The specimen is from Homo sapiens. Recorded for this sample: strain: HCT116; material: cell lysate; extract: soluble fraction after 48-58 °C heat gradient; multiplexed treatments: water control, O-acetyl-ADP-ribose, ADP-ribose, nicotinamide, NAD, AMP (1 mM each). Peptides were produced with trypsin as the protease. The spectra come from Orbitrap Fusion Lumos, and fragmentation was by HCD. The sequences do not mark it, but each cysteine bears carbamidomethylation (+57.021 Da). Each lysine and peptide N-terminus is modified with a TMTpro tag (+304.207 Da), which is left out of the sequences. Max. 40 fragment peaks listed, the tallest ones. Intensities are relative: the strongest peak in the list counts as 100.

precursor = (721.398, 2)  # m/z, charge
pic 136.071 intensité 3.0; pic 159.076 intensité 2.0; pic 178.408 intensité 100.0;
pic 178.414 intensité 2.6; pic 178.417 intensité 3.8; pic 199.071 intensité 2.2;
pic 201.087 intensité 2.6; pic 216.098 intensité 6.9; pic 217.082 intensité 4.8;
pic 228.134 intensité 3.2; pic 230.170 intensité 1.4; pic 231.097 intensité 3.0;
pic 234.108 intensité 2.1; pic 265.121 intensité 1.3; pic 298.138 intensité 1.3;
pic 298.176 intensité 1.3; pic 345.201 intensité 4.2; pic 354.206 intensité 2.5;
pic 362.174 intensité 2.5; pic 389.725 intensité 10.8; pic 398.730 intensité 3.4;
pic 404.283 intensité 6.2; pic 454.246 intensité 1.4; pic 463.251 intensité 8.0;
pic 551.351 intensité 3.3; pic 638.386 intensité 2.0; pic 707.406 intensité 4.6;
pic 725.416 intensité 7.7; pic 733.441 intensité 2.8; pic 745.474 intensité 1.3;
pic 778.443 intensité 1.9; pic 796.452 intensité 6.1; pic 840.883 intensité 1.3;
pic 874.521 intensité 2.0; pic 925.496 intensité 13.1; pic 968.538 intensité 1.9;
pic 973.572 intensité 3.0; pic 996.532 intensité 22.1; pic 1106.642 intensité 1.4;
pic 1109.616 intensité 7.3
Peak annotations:
| m/z | ion |
|---|---|
| 234.108 | y2 +QS |
| 404.283 | b1 +V |
| 551.351 | b2 +F |
| 638.386 | b3 +S |
| 725.416 | b4 +S |
| 796.452 | b5 +A |
| 925.496 | b6 +E |
| 996.532 | b7 +A |
| 1109.616 | b8 +L |
| 216.098 | y2-H2O |
| 217.082 | y2-NH3 |
| 707.406 | b4-H2O |
| 778.443 | b5-H2O |
| 968.538 | a7 |
Interpretation: VFSSAEALVQS
ID confidence: near certain
Modified residues: only the fixed ones; Formula: C58[13C]7H105N13[15N]2O21; Monoisotopic mass: 1440.7785 Da; Bonds covered: 9 of 10; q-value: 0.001; Protein: Ubiquitin-protein ligase E3A (UBE3A, Q05086); Residues: 156-166; Neutral mass: 1440.781 Da; Cleavage: one end was not made by the enzyme